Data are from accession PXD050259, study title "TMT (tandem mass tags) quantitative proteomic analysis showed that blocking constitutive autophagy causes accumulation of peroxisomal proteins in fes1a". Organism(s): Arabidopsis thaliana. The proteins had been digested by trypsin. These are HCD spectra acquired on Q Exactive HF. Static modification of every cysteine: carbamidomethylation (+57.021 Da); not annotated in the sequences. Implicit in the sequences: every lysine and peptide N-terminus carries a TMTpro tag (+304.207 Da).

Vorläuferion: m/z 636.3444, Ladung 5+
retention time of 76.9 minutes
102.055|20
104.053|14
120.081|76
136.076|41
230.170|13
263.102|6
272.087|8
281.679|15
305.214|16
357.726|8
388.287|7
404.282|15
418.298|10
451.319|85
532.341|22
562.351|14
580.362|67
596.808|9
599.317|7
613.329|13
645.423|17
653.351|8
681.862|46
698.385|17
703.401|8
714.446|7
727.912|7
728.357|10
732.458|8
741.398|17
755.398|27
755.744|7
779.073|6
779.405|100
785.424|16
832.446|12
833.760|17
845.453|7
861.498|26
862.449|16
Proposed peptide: LEGDRESTLGFVDLLRDDYVEK 0.99
Modifications: only the fixed ones
Chemical formula: C128[13C]14H227N31[15N]4O46
Precursor error: +0.2 ppm
Bonds covered: 11 of 21
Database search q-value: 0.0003
Protein match: Ribulose bisphosphate carboxylase large chain (rbcL, O03042)
Protein's organism: Arabidopsis thaliana
Precursor neutral mass: 3176.686 Da
What each peak is: y1 +K (451.319) | y2 +E (580.362) | y9++ (727.912) | y10++ +D (785.424) | b1 +L (418.298) | b8++ (596.808) | b9++ +L (653.351) | b10++ +G (681.862) | b11++ +F (755.398) | b13++ +VD (862.449) | b18+++ (779.405) | b19+++ +Y (833.760) | y2-H2O (562.351) | y2-H2O++ (281.679) | imm. E (102.055) | imm. F (120.081) | imm. Y (136.076) | whole tag (305.214)